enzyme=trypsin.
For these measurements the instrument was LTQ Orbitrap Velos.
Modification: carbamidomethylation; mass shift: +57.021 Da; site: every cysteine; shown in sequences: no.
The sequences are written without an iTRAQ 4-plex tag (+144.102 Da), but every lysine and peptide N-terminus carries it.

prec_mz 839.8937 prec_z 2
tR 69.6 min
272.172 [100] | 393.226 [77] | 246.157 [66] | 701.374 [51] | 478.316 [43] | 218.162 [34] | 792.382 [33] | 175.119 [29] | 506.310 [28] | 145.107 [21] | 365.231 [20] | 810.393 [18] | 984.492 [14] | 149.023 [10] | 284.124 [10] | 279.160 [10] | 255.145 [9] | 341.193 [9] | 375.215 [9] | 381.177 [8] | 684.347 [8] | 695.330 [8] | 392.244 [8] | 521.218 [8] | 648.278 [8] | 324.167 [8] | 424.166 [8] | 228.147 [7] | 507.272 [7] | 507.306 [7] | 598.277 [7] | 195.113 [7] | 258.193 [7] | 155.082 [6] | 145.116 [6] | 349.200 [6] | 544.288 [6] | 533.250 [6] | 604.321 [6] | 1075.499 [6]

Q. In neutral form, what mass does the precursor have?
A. (m/z − 1.00728) × 2 = 1677.773 Da.

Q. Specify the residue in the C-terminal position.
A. The residue is arginine (R).

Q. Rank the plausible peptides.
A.
- TFLPGEPPPCS[Phospho]PR (confidence 99%)

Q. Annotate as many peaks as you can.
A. 175.12 y1 +R, 272.17 y2 +P, 246.16 b1 +T, 393.23 b2 +F, 506.31 b3 +L, 255.15 y2-17, 341.19 y3-98, 598.28 y5-98, 695.33 y6-98, 792.38 y7-98, 1075.50 y10-98, 375.22 b2-18, 218.16 a1, 365.23 a2, 478.32 a3, 155.08 int(PG), 195.11 int(PP), 284.12 int(PGE), 381.18 int(PGEP), 145.11 cleaved tag, 507.31 b3 13C

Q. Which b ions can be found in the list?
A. b1, b2 and b3.

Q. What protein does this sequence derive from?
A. BAH and coiled-coil domain-containing protein 1 (BAHCC1, Q9P281), residues 1131 to 1143.